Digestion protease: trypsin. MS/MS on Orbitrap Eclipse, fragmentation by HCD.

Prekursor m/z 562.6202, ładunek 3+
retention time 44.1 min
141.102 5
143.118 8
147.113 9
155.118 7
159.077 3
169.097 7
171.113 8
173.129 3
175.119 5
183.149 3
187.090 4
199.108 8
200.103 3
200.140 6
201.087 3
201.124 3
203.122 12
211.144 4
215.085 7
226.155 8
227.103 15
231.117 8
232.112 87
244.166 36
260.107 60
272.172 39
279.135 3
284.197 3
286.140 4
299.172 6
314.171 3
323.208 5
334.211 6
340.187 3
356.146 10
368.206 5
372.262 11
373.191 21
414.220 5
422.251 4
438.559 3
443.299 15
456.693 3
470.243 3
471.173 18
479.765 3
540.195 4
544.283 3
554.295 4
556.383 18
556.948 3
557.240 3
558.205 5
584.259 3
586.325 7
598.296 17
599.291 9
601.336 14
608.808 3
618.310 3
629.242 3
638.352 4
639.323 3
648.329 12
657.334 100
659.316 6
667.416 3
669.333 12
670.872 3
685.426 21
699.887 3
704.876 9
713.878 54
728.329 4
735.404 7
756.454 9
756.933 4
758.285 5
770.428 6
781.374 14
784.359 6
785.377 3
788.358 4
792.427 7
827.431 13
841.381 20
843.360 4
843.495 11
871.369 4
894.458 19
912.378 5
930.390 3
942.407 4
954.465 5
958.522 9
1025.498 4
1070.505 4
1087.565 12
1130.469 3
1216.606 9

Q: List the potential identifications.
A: C(cam)VLPEEDSAELAKPK - 0.99

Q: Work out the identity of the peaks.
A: y1 (147.113), int SA (159.077), int LP-CO (183.149), int PE-CO (199.108), int AK (200.140), int AE (201.087), int LP (211.144), y2-H2O (226.155), int PE (227.103), a2 (232.112), y2 (244.166), b2 (260.107), int AEL (314.171), y6-H2O²⁺ (334.211), int LPE (340.187), int PEE (356.146), y3 (372.262), b3 (373.191), y8²⁺ (422.251), y12³⁺ (438.559), y4 (443.299), b4 (470.243), int PEED (471.173), y9²⁺ (479.765), y10²⁺ (544.283), y5 (556.383), precursor-NH3³⁺ (556.948), int PEEDS (558.205), b5 (599.291), y11²⁺ (608.808), int PEEDSA (629.242), y12-H2O²⁺ (648.329), y12²⁺ (657.334), y6-H2O (667.416), y6 (685.426), y13-H2O²⁺ (704.876), y13²⁺ (713.878), b6 (728.329), b7 (843.360), y8 (843.495), b8-H2O (912.378), b8 (930.390), y9 (958.522), y10 (1087.565), b10 (1130.469), y11 (1216.606)
Further peaks fit a co-eluting peptide: VMIYQDEVK, charge 2, m/z 562.79; its peaks: b2 (231.117), y5 (618.310), y6 (781.374), y7 (894.458), y8 (1025.498)